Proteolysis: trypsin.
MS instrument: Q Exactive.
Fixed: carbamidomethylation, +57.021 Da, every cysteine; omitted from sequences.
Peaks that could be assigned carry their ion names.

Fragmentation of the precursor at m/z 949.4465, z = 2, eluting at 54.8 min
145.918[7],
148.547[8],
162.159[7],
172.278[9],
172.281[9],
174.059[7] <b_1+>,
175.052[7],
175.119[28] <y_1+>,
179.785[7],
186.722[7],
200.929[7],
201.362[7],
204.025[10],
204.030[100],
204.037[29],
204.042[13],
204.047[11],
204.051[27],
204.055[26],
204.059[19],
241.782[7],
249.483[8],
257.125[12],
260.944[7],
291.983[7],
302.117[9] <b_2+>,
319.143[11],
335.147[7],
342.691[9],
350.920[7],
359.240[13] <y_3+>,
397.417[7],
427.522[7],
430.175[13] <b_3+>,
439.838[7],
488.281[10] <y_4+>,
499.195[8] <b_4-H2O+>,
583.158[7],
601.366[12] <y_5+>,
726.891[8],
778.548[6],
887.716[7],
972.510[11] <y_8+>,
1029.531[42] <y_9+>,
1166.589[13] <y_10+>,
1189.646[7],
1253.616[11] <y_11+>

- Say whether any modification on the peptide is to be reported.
  Yes. On the peptide: acetylation on the N-terminus.

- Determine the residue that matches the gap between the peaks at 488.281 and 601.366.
  The difference is 113.085, which corresponds to leucine or isoleucine (L/I), residue mass 113.084.

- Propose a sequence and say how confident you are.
  - [Acetyl]-MQQSQSHGQNEIEALR | near certain

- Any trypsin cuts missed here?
  None.

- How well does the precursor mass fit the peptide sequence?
  Since the calculated m/z is 949.4447, the error works out to +1.9 ppm.

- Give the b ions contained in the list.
  b1, b2 and b3.